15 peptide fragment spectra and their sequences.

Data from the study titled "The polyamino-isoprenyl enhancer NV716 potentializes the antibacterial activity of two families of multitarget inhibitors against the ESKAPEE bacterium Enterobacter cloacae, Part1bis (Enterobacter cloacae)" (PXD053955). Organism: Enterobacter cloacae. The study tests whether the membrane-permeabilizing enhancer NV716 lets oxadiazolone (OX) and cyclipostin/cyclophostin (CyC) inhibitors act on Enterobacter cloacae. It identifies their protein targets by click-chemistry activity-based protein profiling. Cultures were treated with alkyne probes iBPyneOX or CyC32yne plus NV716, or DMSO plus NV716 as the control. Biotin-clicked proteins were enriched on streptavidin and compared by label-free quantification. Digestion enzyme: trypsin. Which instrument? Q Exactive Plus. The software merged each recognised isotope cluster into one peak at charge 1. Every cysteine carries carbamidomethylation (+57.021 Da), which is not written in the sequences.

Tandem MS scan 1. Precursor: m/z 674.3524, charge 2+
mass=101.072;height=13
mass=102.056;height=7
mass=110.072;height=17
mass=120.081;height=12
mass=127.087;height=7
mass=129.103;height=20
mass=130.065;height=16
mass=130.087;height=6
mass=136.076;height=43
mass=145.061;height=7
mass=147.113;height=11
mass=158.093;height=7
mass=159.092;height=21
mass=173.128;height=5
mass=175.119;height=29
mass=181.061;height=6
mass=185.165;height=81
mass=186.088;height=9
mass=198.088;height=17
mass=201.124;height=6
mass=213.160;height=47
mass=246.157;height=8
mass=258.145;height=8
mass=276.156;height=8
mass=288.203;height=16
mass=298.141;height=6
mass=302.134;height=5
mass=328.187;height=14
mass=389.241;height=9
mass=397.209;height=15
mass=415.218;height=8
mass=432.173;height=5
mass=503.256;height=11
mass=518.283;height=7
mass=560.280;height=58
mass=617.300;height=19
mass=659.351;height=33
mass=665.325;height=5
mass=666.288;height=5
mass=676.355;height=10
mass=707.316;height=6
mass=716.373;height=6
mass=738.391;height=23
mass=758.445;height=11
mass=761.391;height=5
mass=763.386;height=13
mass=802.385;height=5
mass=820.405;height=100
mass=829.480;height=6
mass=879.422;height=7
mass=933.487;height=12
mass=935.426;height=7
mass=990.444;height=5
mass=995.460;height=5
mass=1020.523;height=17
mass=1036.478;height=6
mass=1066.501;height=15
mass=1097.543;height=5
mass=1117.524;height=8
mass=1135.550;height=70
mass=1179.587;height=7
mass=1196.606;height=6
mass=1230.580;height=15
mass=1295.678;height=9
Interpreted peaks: 102.056: immonium E, 129.103: y1-H2O, 130.087: y1-NH3, 145.061: int. GS, 147.113: y1, 173.128: int. SL-CO, 185.165: a2, 201.124: int. SL, 213.160: b2, 258.145: y2-H2O, 276.156: y2, 302.134: int. VDS, 328.187: b3, 389.241: y3, 397.209: b4-H2O, 415.218: b4, 518.283: y4, 676.355: y6, 763.386: y7, 820.405: y8, 933.487: y9, 1020.523: y10, 1135.550: y11
Best candidate: LVDSLGSSAEIEK
Confidence in the match: 99%
Monoisotopic mass: 1346.6929 Da; Source protein: Protease 4 (sppA, A0A7H8UI29); Residues: 281-293; Taxon: Enterobacter cloacae

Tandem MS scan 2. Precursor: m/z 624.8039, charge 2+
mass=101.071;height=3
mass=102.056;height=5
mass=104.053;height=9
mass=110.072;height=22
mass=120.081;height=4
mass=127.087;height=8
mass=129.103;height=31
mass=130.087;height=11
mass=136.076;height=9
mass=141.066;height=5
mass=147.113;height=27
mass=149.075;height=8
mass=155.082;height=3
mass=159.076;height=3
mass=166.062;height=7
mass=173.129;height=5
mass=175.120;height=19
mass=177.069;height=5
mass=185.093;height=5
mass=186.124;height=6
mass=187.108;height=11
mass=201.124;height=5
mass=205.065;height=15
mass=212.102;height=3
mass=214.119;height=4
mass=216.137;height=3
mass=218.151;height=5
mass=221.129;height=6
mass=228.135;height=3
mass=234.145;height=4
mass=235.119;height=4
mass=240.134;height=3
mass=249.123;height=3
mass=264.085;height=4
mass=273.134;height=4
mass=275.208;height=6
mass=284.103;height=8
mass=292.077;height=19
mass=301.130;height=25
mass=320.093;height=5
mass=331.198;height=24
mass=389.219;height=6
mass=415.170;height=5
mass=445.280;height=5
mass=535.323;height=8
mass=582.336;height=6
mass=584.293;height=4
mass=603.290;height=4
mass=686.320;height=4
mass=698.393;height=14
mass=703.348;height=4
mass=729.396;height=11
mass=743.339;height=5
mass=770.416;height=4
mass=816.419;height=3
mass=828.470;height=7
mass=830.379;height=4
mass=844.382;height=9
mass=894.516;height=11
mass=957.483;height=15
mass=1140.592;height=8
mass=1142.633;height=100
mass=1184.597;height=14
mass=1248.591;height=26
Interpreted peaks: 102.056: immonium E, 104.053: immonium M, 110.072: immonium H, 120.081: immonium F, 129.103: y1-H2O, 130.087: y1-NH3, 141.066: b2-CH4SO, 147.113: y1, 177.069: a2, 201.124: y2-NH3, 205.065: b2, 218.151: y2, 445.280: y4, 582.336: y5, 828.470: y7
Best candidate: M(ox)GSEVFHNLAK
Confidence in the match: 99%
Monoisotopic mass: 1247.5969 Da

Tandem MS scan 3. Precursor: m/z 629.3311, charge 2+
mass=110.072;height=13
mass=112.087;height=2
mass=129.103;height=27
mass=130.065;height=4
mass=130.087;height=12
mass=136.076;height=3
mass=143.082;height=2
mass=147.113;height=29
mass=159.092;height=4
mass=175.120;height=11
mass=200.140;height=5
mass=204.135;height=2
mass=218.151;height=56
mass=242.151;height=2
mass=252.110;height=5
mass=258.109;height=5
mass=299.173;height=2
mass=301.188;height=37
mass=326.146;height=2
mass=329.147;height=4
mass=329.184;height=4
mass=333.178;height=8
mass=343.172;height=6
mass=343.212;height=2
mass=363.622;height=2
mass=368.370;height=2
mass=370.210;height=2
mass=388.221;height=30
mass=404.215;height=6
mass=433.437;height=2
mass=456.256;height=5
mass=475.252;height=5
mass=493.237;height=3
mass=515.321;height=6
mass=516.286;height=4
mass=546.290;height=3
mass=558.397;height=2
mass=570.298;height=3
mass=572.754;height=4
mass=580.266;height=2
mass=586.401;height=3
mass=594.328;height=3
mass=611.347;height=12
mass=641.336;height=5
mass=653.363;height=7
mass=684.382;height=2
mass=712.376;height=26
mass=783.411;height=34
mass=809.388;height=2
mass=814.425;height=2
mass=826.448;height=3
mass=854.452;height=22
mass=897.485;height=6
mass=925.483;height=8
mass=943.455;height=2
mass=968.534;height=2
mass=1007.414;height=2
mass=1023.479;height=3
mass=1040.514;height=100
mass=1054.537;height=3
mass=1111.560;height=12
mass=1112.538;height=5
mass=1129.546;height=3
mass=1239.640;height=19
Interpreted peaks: 112.087: immonium R-NH3, 129.103: y1-H2O, 130.087: y1-NH3, 143.082: int. AA, 147.113: y1, 200.140: y2-H2O, 218.151: y2, 258.109: int. AAD, 299.173: int. VQA, 326.146: b3-NH3, 329.147: int. AAAD, 333.178: y3, 343.172: b3, 370.210: int. VQAA, 404.215: y4, 475.252: y5, 546.290: y6, 570.298: b5, 641.336: b6, 684.382: a7, 712.376: b7, 783.411: b8, 854.452: b9, 897.485: y10-H2O, 925.483: b10, 1023.479: b11-NH3, 1040.514: b11, 1111.560: b12
Best candidate: RGEVQAAAAADAK
Confidence in the match: 99%
Monoisotopic mass: 1256.6473 Da; Source protein: L-lactate dehydrogenase (lldD, A0AAW6NQL8); Residues: 87-99; Taxon: Enterobacter cloacae

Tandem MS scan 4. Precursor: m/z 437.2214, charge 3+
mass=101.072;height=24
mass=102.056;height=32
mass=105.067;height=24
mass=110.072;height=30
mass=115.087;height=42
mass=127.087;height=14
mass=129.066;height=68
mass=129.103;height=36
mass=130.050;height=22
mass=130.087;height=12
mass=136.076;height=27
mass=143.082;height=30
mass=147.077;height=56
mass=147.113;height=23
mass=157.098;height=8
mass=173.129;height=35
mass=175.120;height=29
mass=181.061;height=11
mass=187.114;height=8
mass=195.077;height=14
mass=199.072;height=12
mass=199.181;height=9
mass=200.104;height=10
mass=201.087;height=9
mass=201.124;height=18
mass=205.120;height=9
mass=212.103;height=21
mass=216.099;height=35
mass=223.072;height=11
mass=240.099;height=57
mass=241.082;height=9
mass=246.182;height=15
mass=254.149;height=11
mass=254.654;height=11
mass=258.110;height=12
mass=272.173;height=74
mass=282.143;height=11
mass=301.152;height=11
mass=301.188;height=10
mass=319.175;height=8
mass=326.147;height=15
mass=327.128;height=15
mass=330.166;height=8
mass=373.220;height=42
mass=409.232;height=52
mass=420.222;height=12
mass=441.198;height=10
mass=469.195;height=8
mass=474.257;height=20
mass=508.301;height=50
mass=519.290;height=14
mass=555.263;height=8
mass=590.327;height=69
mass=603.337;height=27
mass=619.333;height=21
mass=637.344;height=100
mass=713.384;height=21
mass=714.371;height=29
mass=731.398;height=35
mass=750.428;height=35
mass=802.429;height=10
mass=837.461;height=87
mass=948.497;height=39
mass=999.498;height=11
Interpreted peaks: 101.072: immonium Q, 102.056: a1, 110.072: immonium H, 173.129: int. SI-CO, 175.120: y1, 201.124: int. SI, 205.120: y3++, 216.099: int. QS, 240.099: b2-H2O, 241.082: b2-NH3, 254.654: y4++, 258.110: b2, 272.173: y2, 319.175: y5++, 327.128: b3-H2O, 330.166: int. SIE, 409.232: y3, 474.257: y8-H2O++, 508.301: y4, 619.333: y5-H2O, 637.344: y5, 750.428: y6, 837.461: y7, 948.497: y8-NH3
Best candidate: EQSQSIEVHPR
Confidence in the match: 99%
Monoisotopic mass: 1308.6422 Da; Source protein: HTH-type transcriptional repressor PurR (purR, A0ABD0BNM0); Residues: 314-324; Taxon: Enterobacter cloacae

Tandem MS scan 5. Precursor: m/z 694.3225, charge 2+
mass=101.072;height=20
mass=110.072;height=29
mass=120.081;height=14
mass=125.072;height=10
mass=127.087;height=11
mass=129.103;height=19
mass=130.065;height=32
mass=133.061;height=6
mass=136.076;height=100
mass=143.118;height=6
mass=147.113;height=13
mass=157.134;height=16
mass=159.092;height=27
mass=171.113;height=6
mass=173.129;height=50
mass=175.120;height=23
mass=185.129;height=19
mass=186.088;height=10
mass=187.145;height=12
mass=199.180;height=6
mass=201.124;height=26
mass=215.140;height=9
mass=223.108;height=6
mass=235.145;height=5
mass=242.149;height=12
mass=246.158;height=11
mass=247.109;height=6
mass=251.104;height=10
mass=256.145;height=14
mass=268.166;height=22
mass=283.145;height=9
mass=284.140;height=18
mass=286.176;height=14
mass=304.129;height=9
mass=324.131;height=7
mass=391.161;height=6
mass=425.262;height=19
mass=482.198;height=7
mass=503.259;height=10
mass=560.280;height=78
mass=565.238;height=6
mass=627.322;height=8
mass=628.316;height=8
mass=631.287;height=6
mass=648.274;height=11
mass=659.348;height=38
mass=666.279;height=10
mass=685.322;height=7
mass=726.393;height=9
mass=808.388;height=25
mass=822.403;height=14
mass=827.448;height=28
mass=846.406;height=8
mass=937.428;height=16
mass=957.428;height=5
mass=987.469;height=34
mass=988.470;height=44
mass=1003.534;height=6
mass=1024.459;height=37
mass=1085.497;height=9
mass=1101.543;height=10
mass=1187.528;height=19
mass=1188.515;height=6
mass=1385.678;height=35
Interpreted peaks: 129.103: y1-H2O, 136.076: immonium Y, 147.113: y1, 173.129: a2, 201.124: b2, 685.322: precursor-H2O++, 808.388: y7, 937.428: y8, 1024.459: y9, 1187.528: y10
Best candidate: SLYSETNSDMIK
Confidence in the match: 90%
Monoisotopic mass: 1386.6337 Da

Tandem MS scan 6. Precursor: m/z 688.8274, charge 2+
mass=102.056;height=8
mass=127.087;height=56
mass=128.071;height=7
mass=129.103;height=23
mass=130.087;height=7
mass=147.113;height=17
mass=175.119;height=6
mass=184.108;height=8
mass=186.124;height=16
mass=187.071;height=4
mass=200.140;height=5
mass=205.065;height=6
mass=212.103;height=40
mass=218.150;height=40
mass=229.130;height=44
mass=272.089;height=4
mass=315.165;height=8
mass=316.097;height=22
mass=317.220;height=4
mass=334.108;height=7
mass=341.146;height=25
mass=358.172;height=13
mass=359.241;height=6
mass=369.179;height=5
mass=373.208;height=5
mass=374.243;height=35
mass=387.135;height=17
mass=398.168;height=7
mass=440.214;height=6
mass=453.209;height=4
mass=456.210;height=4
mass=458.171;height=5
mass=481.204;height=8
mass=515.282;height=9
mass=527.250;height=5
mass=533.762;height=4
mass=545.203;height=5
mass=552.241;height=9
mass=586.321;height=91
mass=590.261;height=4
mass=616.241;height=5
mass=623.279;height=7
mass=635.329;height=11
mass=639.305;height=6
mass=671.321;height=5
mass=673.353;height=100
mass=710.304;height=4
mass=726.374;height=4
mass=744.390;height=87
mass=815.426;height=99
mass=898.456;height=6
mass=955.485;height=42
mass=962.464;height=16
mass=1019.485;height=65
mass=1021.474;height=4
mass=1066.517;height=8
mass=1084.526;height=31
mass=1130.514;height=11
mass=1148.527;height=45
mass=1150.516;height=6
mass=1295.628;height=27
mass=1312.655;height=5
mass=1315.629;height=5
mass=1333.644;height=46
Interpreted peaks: 102.056: immonium E, 129.103: y1-H2O, 130.087: y1-NH3, 147.113: y1, 186.124: b2, 200.140: y2-H2O, 218.150: y2, 315.165: b3, 316.097: int. EGM(ox)-H2O, 317.220: y3, 334.108: int. EGM(ox), 369.179: int. PDGV, 374.243: y4, 440.214: int. PDGVA, 586.321: y6, 616.241: b6-NH3, 673.353: y7, 726.374: y8-H2O, 744.390: y8
Best candidate: GKEGM(ox)NASPDGVAK
Confidence in the match: 99%
Monoisotopic mass: 1375.6402 Da; Source protein: Alkyl hydroperoxide reductase protein C22 (tsaA, A0A144X5W2); Residues: 178-191; Taxon: Enterobacter cloacae

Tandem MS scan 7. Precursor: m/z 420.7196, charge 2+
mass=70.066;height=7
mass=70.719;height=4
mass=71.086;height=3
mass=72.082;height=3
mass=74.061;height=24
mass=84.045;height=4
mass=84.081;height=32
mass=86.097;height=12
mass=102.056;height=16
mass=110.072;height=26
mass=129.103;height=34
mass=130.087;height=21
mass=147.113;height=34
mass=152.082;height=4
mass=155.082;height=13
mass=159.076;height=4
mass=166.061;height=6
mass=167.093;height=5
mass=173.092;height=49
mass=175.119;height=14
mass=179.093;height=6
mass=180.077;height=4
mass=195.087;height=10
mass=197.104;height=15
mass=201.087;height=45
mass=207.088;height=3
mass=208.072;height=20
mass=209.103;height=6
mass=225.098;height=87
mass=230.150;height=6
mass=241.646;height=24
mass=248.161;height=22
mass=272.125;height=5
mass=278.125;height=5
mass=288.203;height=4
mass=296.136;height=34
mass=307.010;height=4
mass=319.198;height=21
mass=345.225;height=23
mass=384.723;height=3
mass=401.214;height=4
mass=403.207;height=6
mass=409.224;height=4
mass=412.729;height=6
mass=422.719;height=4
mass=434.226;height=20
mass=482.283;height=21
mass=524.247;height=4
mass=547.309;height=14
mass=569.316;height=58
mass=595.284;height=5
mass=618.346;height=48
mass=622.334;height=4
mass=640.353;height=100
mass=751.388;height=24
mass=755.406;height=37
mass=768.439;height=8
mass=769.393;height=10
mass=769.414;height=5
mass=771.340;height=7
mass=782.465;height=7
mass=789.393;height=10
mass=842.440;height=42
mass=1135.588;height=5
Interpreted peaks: 84.045: immonium E-H2O, 86.097: immonium L/I, 102.056: immonium E, 110.072: immonium H, 173.092: a2, 175.119: y1, 201.087: b2, 241.646: y4++, 272.125: b3, 278.125: int. ASH-H2O, 288.203: y2, 296.136: int. ASH, 345.225: y3, 482.283: y4, 569.316: y5, 640.353: y6, 751.388: y7-H2O, 769.393: y7
Best candidate: AEASHGLR
Confidence in the match: 99%
Monoisotopic mass: 839.4250 Da

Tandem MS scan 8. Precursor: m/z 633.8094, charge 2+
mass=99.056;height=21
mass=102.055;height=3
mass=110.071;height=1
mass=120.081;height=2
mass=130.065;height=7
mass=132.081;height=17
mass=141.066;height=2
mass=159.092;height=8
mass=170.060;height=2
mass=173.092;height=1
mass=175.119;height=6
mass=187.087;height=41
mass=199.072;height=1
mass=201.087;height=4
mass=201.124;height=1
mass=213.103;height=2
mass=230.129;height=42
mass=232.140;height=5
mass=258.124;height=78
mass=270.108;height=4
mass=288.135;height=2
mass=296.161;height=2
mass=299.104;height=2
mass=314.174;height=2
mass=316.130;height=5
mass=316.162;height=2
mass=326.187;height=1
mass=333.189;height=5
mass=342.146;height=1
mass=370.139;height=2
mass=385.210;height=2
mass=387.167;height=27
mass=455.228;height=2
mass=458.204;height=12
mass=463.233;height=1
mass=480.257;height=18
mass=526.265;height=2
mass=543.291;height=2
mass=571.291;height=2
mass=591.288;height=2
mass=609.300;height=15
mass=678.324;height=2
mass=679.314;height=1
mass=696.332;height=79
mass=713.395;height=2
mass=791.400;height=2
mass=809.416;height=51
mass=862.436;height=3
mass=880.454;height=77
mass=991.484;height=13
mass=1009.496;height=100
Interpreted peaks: 102.055: immonium E, 120.081: immonium F, 159.092: immonium W, 173.092: int. EA-CO, 175.119: y1, 201.087: int. EA, 201.124: int. LS, 230.129: a2, 232.140: y2, 258.124: b2, 288.135: int. WE-CO, 296.161: int. EAL-H2O, 314.174: int. EAL, 316.130: int. WE, 316.162: y3-NH3, 333.189: y3, 387.167: b3, 458.204: b4, 463.233: y4-NH3, 480.257: y4, 543.291: a5, 571.291: b5, 591.288: y5-H2O, 609.300: y5, 678.324: y6-H2O, 696.332: y6, 791.400: y7-H2O, 809.416: y7, 862.436: y8-H2O, 880.454: y8, 991.484: y9-H2O, 1009.496: y9
Best candidate: AWEALSEFTGR
Confidence in the match: 99%
Monoisotopic mass: 1265.6041 Da; Source protein: nitrate reductase (quinone) (HWQ14_14855, A0A7H8UGL1); Residues: 971-981; Taxon: Enterobacter cloacae

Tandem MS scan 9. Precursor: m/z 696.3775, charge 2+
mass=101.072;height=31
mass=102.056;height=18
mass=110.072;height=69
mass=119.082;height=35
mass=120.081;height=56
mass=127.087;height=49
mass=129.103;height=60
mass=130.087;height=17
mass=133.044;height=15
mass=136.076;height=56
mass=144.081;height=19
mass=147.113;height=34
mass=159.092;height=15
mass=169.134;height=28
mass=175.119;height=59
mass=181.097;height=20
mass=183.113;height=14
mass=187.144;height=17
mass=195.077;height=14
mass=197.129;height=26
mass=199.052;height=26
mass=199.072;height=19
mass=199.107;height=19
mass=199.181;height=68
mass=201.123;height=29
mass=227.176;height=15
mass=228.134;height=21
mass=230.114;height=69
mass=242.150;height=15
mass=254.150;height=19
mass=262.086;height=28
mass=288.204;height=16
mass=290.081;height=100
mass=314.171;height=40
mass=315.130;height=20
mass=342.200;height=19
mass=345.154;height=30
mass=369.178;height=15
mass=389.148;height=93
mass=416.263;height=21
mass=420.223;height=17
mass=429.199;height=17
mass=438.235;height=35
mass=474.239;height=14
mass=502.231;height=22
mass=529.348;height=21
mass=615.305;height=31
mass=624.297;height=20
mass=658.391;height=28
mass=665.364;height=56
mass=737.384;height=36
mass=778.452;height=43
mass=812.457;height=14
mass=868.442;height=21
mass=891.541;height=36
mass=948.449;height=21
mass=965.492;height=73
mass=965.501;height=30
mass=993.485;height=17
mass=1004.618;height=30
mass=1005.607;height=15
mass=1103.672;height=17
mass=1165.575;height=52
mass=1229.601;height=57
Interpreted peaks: 101.072: immonium Q, 102.056: immonium E, 129.103: y1-H2O, 130.087: y1-NH3, 136.076: immonium Y, 147.113: y1, 199.181: a2, 201.123: y2-NH3, 227.176: b2, 342.200: b3, 624.297: y5, 737.384: y6, 1165.575: y10
Best candidate: LIDEALLDQYAK
Confidence in the match: 90%
Monoisotopic mass: 1390.7344 Da

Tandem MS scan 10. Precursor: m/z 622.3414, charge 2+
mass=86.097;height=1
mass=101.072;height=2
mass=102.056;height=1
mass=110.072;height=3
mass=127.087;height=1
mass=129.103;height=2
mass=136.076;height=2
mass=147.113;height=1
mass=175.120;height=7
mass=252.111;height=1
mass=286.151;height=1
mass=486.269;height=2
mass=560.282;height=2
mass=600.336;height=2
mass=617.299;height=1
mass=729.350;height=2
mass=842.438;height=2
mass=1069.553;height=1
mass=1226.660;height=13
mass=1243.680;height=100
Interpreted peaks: 86.097: immonium L/I, 101.072: immonium Q, 102.056: immonium E, 175.120: y1, 286.151: y2-NH3, 486.269: b4, 729.350: b6, 842.438: b7, 1069.553: b9, 1243.680: precursor
Best candidate: RVTENELVQR
Confidence in the match: 90%
Monoisotopic mass: 1242.6680 Da; Source protein: CDP-diacylglycerol pyrophosphatase (cdh, Q9Z6C1); Residues: 177-186; Taxon: Enterobacter cloacae

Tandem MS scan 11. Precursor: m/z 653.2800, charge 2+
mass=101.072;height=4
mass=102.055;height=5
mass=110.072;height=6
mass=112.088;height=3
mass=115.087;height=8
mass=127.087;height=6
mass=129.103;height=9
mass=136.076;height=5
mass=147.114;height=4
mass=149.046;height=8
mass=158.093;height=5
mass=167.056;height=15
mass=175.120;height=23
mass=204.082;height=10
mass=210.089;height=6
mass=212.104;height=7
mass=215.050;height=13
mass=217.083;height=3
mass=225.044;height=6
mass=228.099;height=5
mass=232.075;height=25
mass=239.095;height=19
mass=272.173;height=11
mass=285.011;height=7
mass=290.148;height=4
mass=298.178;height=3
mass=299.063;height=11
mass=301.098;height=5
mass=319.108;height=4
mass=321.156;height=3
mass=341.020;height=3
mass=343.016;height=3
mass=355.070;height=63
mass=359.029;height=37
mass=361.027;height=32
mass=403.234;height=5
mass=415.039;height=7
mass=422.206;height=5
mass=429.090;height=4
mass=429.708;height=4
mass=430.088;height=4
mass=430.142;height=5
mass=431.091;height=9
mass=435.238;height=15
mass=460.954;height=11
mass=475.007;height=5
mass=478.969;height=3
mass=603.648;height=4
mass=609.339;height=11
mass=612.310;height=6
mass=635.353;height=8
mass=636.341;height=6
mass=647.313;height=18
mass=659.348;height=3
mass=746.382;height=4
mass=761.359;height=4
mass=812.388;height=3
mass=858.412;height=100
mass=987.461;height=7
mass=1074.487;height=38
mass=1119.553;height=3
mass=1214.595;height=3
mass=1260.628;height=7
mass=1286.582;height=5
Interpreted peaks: 102.055: immonium E, 112.088: immonium R-NH3, 136.076: immonium Y, 158.093: y1-NH3, 175.120: y1, 204.082: a2, 212.104: int. PN, 217.083: int. SE, 232.075: b2, 272.173: y2, 301.098: b3-H2O, 319.108: b3, 429.708: y7++, 430.142: b4-H2O, 435.238: y3, 647.313: y5, 761.359: y6, 858.412: y7, 987.461: y8, 1074.487: y9
Best candidate: ACSEPNPDYPR
Confidence in the match: 99%
Monoisotopic mass: 1304.5456 Da

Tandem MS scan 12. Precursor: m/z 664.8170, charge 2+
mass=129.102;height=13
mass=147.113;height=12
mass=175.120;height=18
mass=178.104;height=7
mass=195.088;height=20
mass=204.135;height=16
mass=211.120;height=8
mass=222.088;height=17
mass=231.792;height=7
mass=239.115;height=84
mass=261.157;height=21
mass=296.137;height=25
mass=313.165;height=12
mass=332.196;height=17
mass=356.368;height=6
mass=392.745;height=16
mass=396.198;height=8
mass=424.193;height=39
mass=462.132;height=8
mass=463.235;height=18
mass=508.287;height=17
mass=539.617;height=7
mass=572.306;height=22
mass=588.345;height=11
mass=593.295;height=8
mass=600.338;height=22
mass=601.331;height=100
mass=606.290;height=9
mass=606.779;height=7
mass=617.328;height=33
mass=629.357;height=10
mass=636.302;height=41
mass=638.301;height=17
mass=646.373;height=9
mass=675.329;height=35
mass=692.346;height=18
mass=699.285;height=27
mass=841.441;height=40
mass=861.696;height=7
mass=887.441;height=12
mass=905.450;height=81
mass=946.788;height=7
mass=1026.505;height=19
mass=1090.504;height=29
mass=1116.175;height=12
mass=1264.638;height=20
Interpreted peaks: 129.102: y1-H2O, 147.113: y1, 204.135: y2, 211.120: a2, 239.115: b2, 296.137: b3, 396.198: a4, 424.193: b4, 572.306: y6-CH4SO, 636.302: y6, 675.329: b7-H2O, 841.441: y9-CH4SO, 887.441: y9-H2O, 905.450: y9, 1090.504: y11
Best candidate: THGQPATPSTM(ox)GK
Confidence in the match: 99%
Monoisotopic mass: 1327.6190 Da

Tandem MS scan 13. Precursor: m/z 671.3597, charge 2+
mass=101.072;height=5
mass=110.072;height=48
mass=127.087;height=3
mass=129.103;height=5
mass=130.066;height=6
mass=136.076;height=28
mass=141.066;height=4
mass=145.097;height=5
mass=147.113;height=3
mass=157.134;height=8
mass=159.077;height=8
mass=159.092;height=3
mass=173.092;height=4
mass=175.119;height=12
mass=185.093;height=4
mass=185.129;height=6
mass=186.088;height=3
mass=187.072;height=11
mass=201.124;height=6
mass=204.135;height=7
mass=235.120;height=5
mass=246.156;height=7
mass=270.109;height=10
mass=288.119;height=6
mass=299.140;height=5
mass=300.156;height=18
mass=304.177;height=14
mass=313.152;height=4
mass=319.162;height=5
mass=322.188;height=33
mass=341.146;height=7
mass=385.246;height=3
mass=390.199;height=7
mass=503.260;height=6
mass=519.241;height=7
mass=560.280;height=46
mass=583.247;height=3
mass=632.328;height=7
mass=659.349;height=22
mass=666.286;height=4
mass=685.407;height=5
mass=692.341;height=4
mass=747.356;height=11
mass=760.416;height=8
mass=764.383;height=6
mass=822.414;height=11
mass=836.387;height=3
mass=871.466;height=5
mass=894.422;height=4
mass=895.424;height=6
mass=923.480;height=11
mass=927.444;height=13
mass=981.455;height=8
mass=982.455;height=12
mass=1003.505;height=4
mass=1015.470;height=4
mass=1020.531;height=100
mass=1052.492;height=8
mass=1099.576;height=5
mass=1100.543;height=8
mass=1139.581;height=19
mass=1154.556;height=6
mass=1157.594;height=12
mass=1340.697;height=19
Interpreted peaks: 110.072: immonium H, 136.076: immonium Y, 157.134: a2, 175.119: y1, 185.129: b2, 235.120: int. HP, 304.177: b3-H2O, 322.188: b3, 760.416: y7, 923.480: b9, 1003.505: y9-NH3, 1020.531: y9, 1157.594: y10
Best candidate: ALHPYGGINMIR
Confidence in the match: 90%
Monoisotopic mass: 1340.7023 Da

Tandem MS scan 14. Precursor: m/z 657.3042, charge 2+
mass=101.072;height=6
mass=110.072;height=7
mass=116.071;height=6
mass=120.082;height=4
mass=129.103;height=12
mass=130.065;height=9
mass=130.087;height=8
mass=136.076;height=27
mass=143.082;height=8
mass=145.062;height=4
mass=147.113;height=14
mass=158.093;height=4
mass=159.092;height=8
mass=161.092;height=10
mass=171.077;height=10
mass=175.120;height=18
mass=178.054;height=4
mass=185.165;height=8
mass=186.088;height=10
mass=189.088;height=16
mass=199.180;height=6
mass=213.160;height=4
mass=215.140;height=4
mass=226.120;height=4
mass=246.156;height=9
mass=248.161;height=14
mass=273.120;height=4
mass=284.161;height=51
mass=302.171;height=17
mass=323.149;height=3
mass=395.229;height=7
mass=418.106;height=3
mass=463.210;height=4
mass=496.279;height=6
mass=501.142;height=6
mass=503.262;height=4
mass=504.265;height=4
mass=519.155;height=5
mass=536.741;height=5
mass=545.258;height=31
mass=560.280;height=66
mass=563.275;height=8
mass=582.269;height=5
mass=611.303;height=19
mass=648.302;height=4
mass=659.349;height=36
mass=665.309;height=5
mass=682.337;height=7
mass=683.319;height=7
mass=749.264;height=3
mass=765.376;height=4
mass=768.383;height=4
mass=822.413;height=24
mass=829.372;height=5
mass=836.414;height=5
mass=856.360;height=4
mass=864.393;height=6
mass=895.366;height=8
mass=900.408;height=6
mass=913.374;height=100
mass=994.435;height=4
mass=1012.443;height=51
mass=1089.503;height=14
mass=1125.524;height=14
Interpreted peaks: 101.072: immonium Q, 136.076: immonium Y, 158.093: y1-NH3, 175.120: y1, 611.303: y4, 648.302: precursor-H2O++, 665.309: y5-NH3, 682.337: y5, 765.376: y6-CH4SO, 829.372: y6, 836.414: y7-CH4SO, 900.408: y7
Best candidate: LDGQAM(ox)AYCIR
Confidence in the match: 90%
Monoisotopic mass: 1312.5904 Da; Source protein: 3-dehydroquinate synthase (aroB, A0ABD0BLS1); Residues: 210-220; Taxon: Enterobacter cloacae

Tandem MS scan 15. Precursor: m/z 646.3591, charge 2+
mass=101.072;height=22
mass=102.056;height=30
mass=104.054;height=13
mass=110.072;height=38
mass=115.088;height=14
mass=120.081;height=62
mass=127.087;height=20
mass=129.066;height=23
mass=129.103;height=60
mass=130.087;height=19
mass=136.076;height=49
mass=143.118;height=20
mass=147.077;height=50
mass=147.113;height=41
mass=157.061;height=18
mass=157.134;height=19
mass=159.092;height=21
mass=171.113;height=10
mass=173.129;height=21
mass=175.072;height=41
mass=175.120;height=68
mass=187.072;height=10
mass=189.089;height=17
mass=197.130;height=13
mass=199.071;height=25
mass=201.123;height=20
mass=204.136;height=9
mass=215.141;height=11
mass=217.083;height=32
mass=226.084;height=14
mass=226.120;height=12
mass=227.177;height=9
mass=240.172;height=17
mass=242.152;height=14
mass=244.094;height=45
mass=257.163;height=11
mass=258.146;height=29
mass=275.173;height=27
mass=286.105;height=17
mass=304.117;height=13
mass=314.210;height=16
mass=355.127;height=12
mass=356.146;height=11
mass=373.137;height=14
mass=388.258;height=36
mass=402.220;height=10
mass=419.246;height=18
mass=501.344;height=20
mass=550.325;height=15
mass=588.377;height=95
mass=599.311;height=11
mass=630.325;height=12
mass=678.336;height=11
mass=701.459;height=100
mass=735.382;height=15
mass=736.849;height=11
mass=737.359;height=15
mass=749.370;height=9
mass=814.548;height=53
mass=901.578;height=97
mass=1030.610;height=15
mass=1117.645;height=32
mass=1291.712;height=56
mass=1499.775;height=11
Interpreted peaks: 101.072: immonium Q, 102.056: immonium E, 129.103: y1-H2O, 130.087: y1-NH3, 147.077: a2, 147.113: y1, 157.061: b2-H2O, 173.129: int. SL-CO, 175.072: b2, 189.089: int. SE-CO, 199.071: int. SE-H2O, 201.123: int. SL, 217.083: int. SE, 227.177: int. LL, 242.152: int. LQ, 244.094: b3-H2O, 257.163: y2-H2O, 258.146: y2-NH3, 275.173: y2, 286.105: int. SSE-H2O, 304.117: int. SSE, 314.210: int. SLL, 373.137: b4-H2O, 388.258: y3, 501.344: y4, 550.325: y10-H2O++, 588.377: y5, 701.459: y6, 814.548: y7, 901.578: y8, 1030.610: y9, 1117.645: y10, 1291.712: precursor
Best candidate: SSSESLLSLLQK
Confidence in the match: 99%
Monoisotopic mass: 1290.7031 Da; Source protein: Uncharacterized protein (HWQ14_12775, A0A7H8UFC2); Residues: 213-224; Taxon: Enterobacter cloacae